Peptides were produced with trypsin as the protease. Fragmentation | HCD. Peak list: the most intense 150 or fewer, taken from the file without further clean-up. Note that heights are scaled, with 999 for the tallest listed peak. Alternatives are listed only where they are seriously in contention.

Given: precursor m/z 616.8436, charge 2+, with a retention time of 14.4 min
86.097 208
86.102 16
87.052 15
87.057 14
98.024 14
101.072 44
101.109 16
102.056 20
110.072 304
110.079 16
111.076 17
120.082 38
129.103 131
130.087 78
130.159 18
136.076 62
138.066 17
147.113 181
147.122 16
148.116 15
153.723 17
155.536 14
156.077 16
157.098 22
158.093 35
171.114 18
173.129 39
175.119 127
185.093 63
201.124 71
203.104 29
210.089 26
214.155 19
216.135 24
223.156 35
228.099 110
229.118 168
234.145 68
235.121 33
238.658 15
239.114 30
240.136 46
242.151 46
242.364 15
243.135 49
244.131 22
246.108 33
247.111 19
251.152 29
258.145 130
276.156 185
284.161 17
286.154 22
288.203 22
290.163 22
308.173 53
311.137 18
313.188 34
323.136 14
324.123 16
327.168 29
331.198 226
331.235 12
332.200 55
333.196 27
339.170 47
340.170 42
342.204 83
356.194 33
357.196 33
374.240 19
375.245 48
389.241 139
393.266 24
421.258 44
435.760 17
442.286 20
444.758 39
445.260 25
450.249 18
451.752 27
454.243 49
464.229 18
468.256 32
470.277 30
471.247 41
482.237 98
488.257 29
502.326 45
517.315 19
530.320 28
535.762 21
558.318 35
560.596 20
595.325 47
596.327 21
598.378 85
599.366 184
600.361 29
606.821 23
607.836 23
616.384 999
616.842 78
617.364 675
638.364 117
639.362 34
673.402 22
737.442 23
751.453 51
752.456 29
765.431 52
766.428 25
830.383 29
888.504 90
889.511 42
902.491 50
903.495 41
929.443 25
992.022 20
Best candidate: GSTVHIGIHPSK
Est. probability: 99%
Other contenders: none in contention
Calculated mass: 1231.6673 Da; Precursor mass error: +4.3 ppm; Observed mass: 1231.673 Da; Residues the ladder does not order: G1-T3, G7-I8
Labelled peaks: 110.07 imm H; 331.20 y3; 86.10 imm L/I; 147.11 y1; 129.10 y1-H2O; 638.36 y6; 228.10 b3-H2O; 482.24 b5; 888.50 y8; 130.09 y1-NH3; 616.84 prec 2+; 234.15 y2; 332.20 y3 iso1; 308.17 internal HIG; 765.43 b8; 751.45 y7; 902.49 b9; 454.24 a5; 595.33 b6; 421.26 internal HIGI; 889.51 y8 iso1; 903.50 b9 iso1; 444.76 y8 2+; 639.36 y6 iso1; 313.19 y3-H2O; 246.11 b3; 468.26 y4; 327.17 b4-H2O; 752.46 y7 iso1; 451.75 b9 2+; 445.26 y8 2+ iso1; 766.43 b8 iso1; 216.14 y2-H2O; 607.84 prec-H2O 2+; 596.33 b6 iso1; 464.23 b5-H2O; 450.25 y4-H2O; 111.08 imm H iso1; 435.76 y8-H2O 2+; 101.11 imm K; 148.12 y1 iso1